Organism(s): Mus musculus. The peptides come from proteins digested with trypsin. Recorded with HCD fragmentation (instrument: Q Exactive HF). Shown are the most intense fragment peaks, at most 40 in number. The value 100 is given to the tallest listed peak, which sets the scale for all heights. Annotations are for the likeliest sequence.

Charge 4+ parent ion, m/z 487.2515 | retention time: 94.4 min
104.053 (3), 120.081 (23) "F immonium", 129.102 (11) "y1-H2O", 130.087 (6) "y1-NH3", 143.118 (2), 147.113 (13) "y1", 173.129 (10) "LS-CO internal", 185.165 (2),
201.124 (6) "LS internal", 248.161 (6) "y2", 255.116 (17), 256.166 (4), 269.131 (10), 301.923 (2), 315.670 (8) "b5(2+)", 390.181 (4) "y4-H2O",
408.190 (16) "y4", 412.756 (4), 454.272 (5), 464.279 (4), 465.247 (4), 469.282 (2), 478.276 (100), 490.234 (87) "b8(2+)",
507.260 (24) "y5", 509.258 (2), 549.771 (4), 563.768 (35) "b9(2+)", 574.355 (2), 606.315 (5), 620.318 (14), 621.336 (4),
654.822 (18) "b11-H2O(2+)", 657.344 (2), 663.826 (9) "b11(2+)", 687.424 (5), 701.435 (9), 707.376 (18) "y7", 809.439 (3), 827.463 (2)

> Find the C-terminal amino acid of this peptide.
The residue is lysine (K).

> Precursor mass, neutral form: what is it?
1944.977 Da, found by subtracting 1.00728 from the m/z and multiplying the difference by 4.

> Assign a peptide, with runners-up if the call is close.
RRTTDFSDFLSIVGCTK
Confidence in the match: very high, 99%

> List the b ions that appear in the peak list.
b5, b8, b9 and b11.

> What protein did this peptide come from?
Cysteine and histidine-rich domain-containing protein 1 (Chordc1, Q9D1P4), residues 45 to 61.

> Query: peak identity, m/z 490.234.
Peak m/z 490.234 -> b8(2+): the first 8 residues (RRTTDFSD), charge 2+.